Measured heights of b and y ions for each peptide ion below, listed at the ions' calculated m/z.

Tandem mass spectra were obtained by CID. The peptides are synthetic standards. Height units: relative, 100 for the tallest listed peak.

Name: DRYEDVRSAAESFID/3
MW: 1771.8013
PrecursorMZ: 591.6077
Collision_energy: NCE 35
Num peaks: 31
218.1030 1 b3²⁺
247.1288 4 y2
272.1353 1 b2
340.1377 1 b5²⁺
394.1973 1 y3
435.1987 1 b3
467.7225 1 b7²⁺
481.2293 2 y4
498.2433 1 y9²⁺
511.2385 2 b8²⁺
546.7571 2 b9²⁺
547.7775 100 y10²⁺
564.2413 3 b4
582.2756 6 b10²⁺
610.2719 1 y5
646.7969 6 b11²⁺
669.8123 1 y12²⁺
679.2682 1 b5
681.3090 3 y6
690.3129 4 b12²⁺
751.3439 1 y13²⁺
752.3461 1 y7
763.8472 58 b13²⁺
778.3366 1 b6
820.3892 41 b14²⁺
829.3945 1 y14²⁺
839.3781 1 y8
934.4377 1 b7
1021.4697 1 b8
1092.5068 1 b9
1094.5476 1 y10

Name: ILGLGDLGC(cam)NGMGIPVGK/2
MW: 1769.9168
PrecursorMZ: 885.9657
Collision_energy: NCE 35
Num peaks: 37
284.1969 2 b3
303.2027 2 y3
397.2809 2 b4
400.2554 100 y4
454.3024 1 b5
513.3395 3 y5
516.7519 1 y10²⁺
545.2626 1 y11²⁺
569.3293 5 b6
570.3610 14 y6
601.8046 1 y12²⁺
659.3181 1 y13²⁺
682.4134 7 b7
687.8289 2 y14²⁺
701.4014 3 y7
739.4349 3 b8
744.3709 6 y15²⁺
758.4229 7 y8
772.8816 36 y16²⁺
829.4236 4 y17²⁺
872.4658 6 y9
899.4655 2 b9
1013.5084 3 b10
1032.4965 8 y10
1070.5299 3 b11
1089.5179 30 y11
1201.5704 8 b12
1202.6021 16 y12
1258.5918 6 b13
1317.6290 6 y13
1371.6759 97 b14
1374.6504 17 y14
1468.7286 1 b15
1487.7345 1 y15
1544.7560 2 y16
1567.7971 12 b16
1624.8186 2 b17

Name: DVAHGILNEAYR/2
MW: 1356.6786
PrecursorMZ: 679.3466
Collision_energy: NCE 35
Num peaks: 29
215.1026 2 b2
286.1397 2 b3
297.1557 1 b6²⁺
338.1823 4 y2
383.1981 1 y6²⁺
409.2194 9 y3
423.1987 17 b4
439.7402 1 y7²⁺
468.2509 1 y8²⁺
475.2405 1 b9²⁺
480.2201 12 b5
536.7803 99 y9²⁺
538.2620 11 y4
572.2989 33 y10²⁺
592.2908 2 b11²⁺
593.3042 27 b6
621.8331 25 y11²⁺
652.3049 27 y5
706.3882 11 b7
765.3890 50 y6
820.4312 3 b8
878.4730 19 y7
935.4945 100 y8
949.4738 6 b9
1020.5109 5 b10
1072.5535 13 y9
1143.5906 4 y10
1183.5742 5 b11
1242.6589 1 y11

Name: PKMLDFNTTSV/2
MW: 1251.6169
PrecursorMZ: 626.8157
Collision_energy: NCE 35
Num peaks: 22
205.1183 28 y2
226.1550 20 b2
306.1660 14 y3
357.1955 11 b3
407.2137 11 y4
470.2795 49 b4
474.2364 2 b8²⁺
521.2566 18 y5
524.7603 27 b9²⁺
568.2762 100 b10²⁺
578.2894 8 y10²⁺
585.3065 76 b5
668.3250 25 y6
732.3749 60 b6
783.3519 13 y7
846.4178 36 b7
896.4360 7 y8
947.4655 32 b8
1027.4764 12 y9
1048.5132 75 b9
1135.5452 11 b10
1155.5714 3 y10

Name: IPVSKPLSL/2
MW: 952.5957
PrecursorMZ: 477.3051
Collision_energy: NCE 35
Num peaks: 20
211.1441 4 b2
219.1339 1 y2
263.1734 1 b5²⁺
279.1865 1 y5²⁺
310.2125 3 b3
332.2180 1 y3
368.2418 1 b7²⁺
372.2367 2 y7²⁺
397.2445 1 b4
411.7578 5 b8²⁺
420.7631 100 y8²⁺
429.2708 2 y4
525.3395 1 b5
557.3657 1 y5
622.3923 1 b6
644.3978 10 y6
735.4763 1 b7
743.4662 13 y7
822.5084 2 b8
840.5189 5 y8

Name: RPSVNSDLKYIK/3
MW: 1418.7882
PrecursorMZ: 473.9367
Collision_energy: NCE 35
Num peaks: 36
147.1128 7 y1
171.1002 1 b3²⁺
212.1337 1 y3²⁺
254.1611 8 b2
260.1969 3 y2
276.1812 4 y4²⁺
277.6559 4 b5²⁺
321.1719 4 b6²⁺
332.7232 100 y5²⁺
341.1932 5 b3
378.6854 4 b7²⁺
390.2367 4 y6²⁺
423.2602 31 y3
433.7527 15 y7²⁺
435.2274 3 b8²⁺
440.2616 19 b4
490.7742 7 y8²⁺
499.2749 4 b9²⁺
540.3084 1 y9²⁺
551.3552 22 y4
554.3045 15 b5
580.8066 30 b10²⁺
632.3508 5 y11²⁺
637.3486 39 b11²⁺
641.3365 5 b6
664.4392 13 y5
756.3635 73 b7
779.4662 8 y6
866.4982 6 y7
869.4476 15 b8
980.5411 2 y8
997.5425 5 b9
1079.6095 1 y9
1160.6058 1 b10
1166.6416 1 y10
1263.6943 1 y11

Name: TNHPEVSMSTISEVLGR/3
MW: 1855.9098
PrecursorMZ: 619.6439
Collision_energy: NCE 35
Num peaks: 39
173.1159 1 y3²⁺
175.1190 1 y1
177.0820 1 b3²⁺
216.0979 1 b2
232.1404 25 y2
287.1714 2 y5²⁺
290.1297 1 b5²⁺
345.2245 19 y3
353.1568 4 b3
383.1799 2 b7²⁺
387.2294 7 y7²⁺
444.2929 19 y4
450.2096 2 b4
481.2693 3 y9²⁺
492.2162 6 b9²⁺
542.7401 14 b10²⁺
546.7896 9 y10²⁺
573.3355 22 y5
590.3055 60 y11²⁺
599.2820 71 b11²⁺
642.7981 18 b12²⁺
660.3675 64 y6
707.3194 15 b13²⁺
756.8536 44 b14²⁺
765.3526 5 b7
773.4516 8 y7
813.3956 100 b15²⁺
821.4169 8 y15²⁺
841.9064 15 b16²⁺
874.4993 4 y8
878.4384 1 y16²⁺
896.3931 8 b8
961.5313 6 y9
983.4251 1 b9
1084.4728 4 b10
1092.5718 6 y10
1179.6038 1 y11
1197.5569 1 b11
1284.5889 1 b12

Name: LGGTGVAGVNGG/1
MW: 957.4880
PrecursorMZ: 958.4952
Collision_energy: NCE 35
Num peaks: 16
329.1819 1 b4
346.1721 1 y4
386.2034 2 b5
403.1936 2 y5
474.2307 13 y6
485.2718 3 b6
556.3090 9 b7
573.2991 6 y7
613.3304 5 b8
630.3206 7 y8
712.3988 25 b9
731.3682 6 y9
788.3897 23 y10
826.4418 31 b10
845.4112 4 y11
883.4632 100 b11

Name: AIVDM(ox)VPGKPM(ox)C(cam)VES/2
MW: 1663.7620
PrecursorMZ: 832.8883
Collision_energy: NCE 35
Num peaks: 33
235.0925 1 y2
284.1969 1 b3
334.1609 1 y3
399.2238 3 b4
462.2017 1 y8²⁺
464.2520 1 b9²⁺
494.1915 1 y4
546.2592 9 b5
560.2623 1 y10²⁺
586.2961 1 b11²⁺
641.2269 2 y5
645.3276 58 b6
666.3115 2 b12²⁺
691.2935 4 y12²⁺
715.8456 13 b13²⁺
738.2797 21 y6
740.8276 7 y13²⁺
742.3804 3 b7
780.3669 26 b14²⁺
797.3697 5 y14²⁺
799.4019 3 b8
866.3746 3 y7
923.3961 4 y8
927.4968 14 b9
1020.4489 100 y9
1024.5496 1 b10
1119.5173 6 y10
1171.5850 3 b11
1266.5527 2 y11
1331.6156 2 b12
1381.5796 3 y12
1430.6841 3 b13
1480.6481 1 y13